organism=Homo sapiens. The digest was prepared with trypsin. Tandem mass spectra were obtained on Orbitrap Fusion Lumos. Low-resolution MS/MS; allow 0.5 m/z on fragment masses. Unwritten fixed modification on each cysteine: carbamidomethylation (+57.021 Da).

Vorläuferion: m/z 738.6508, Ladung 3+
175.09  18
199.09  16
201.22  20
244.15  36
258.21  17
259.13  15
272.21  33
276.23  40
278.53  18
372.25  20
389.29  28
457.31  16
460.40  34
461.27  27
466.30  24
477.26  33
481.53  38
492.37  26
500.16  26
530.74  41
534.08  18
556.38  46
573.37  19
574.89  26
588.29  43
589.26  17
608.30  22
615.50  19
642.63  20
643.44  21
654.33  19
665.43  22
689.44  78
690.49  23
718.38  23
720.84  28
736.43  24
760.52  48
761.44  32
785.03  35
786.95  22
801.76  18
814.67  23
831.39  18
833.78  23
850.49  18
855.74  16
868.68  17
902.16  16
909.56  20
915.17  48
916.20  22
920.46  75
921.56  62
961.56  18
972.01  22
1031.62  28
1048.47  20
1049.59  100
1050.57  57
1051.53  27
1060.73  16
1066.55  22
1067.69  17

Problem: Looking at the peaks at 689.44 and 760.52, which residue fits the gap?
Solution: Gap 71.08: alanine (A), residue mass 71.04.

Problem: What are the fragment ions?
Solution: y2+ = 276.23; y3+ = 389.29; y4+ = 460.40; y5+ = 588.29; y6+ = 689.44; y7+ = 760.52; y8+ = 920.46; y9+ = 1049.59; y10++ = 574.89; b4+ = 477.26; b5+ = 608.30; b6+ = 736.43; b9+ = 1066.55; b9++ = 534.08; y2-H2O+ = 258.21; y3-NH3+ = 372.25; b2-H2O+ = 201.22; b9-H2O+ = 1048.47; y5+ isotope = 589.26; y6+ isotope = 690.49; y9+ isotope = 1050.57; b9+ isotope = 1067.69

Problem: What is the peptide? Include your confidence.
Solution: MSEEMQQDSVECATQALEK
ID confidence: very strong